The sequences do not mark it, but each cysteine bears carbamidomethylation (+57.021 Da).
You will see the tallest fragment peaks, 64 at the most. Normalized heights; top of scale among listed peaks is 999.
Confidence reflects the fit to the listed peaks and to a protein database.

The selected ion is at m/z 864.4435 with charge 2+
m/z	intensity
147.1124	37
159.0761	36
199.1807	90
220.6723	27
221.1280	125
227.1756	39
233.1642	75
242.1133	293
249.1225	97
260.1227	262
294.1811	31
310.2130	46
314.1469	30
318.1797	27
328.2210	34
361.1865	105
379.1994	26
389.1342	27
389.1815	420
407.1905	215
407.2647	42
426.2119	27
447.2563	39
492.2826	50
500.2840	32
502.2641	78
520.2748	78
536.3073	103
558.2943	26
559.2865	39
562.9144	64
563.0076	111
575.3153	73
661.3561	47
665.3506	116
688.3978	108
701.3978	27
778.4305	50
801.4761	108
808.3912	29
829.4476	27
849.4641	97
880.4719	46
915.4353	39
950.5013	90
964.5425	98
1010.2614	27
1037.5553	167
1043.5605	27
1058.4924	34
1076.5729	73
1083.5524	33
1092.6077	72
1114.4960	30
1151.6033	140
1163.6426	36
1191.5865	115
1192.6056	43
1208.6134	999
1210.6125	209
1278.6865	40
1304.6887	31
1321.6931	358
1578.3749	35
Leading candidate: ASTFIGNSTAIQ[Deamidated]ELFK
Probability correct: 0.99
Modified residues: deamidation on Q12
Calculated mass: 1726.8778 Da
Precursor error: -3.1 ppm
Precursor neutral mass: 1726.872 Da
Order not fixed by the main ion series: A1-S2
Peak assignments:
- y1, 147.1124
- y2, 294.1811
- y3, 407.2647
- y4, 536.3073
- y5, 665.3506
- y6, 778.4305
- y7, 849.4641
- y8, 950.5013
- y9, 1037.5553
- y10, 1151.6033
- y11, 1208.6134
- y12, 1321.6931
- y12^2+, 661.3561
- b2, 159.0761
- b3, 260.1227
- b4, 407.1905
- b5, 520.2748
- b12, 1192.6056
- y11-17, 1191.5865
- y12-17, 1304.6887
- b3-18, 242.1133
- b4-18, 389.1815
- b5-18, 502.2641
- b6-18, 559.2865
- a4, 379.1994
- a5, 492.2826
- int TF-28, 221.1280
- int TF, 249.1225
- int FIG, 318.1797

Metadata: Origin (species): Homo sapiens. Sample conditions: strain: NB4; material: cells; medium: RPMI-1640; method: label-free nanoLC-MS/MS, Q Exactive, Top10 HCD. Fragmentation = HCD.